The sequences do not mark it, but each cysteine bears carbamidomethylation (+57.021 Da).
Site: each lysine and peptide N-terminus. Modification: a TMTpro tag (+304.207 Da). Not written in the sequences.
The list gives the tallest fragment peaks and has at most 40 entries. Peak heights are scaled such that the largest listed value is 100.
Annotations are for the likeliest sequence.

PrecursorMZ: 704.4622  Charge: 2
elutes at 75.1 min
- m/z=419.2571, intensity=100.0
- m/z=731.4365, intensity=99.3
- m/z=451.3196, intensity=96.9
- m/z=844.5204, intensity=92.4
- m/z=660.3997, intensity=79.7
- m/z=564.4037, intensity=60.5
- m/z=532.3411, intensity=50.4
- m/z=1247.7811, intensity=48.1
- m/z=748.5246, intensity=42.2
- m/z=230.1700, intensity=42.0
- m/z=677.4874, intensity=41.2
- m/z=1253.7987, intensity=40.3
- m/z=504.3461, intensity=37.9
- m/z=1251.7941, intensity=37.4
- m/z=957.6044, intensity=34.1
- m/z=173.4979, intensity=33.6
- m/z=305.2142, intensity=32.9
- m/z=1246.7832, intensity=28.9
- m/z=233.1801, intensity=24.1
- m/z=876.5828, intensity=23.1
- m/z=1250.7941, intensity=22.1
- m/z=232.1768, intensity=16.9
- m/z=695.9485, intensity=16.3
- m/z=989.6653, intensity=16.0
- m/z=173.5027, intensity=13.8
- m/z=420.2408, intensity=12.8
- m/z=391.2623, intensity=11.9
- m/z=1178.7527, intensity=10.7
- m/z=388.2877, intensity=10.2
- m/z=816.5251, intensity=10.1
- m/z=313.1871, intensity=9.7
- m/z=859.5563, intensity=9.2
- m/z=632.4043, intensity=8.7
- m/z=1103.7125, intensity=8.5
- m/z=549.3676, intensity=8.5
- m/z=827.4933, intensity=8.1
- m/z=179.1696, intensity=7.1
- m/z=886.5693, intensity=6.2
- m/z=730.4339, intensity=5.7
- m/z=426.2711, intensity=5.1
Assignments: 451.32 -> y1+ +K; 564.40 -> y2+ +L; 677.49 -> y3+ +L; 748.52 -> y4+ +A; 876.58 -> y5+ +Q; 989.67 -> y6+ +I; 419.26 -> b1+ +N; 532.34 -> b2+ +I; 660.40 -> b3+ +Q; 731.44 -> b4+ +A; 844.52 -> b5+ +L; 957.60 -> b6+ +L; 859.56 -> y5-NH3+; 827.49 -> b5-NH3+; 391.26 -> a1+; 504.35 -> a2+; 632.40 -> a3+; 816.53 -> a5+; 695.95 -> prec-NH3++; 313.19 -> int(IQA); 426.27 -> int(IQAL); 305.21 -> cleaved tag
Call: NIQALLK [highly likely]; or NLQAILK [less likely]
The I/L forms fit the peaks equally well.
Theoretical neutral mass: 1406.9106 Da | Precursor error: -0.6 ppm | Intensity explained: 70% | Cleavages seen: 6 of 6 | Neutral mass: 1406.910 Da

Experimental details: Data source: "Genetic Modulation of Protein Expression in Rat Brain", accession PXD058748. The sample originates from Rattus norvegicus. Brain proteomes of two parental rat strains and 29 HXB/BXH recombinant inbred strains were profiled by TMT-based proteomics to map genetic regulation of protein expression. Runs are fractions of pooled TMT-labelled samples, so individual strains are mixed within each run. Sample conditions: material: whole brain. For digestion, trypsin was used. Spectra were acquired by HCD fragmentation; the instrument was Orbitrap Fusion.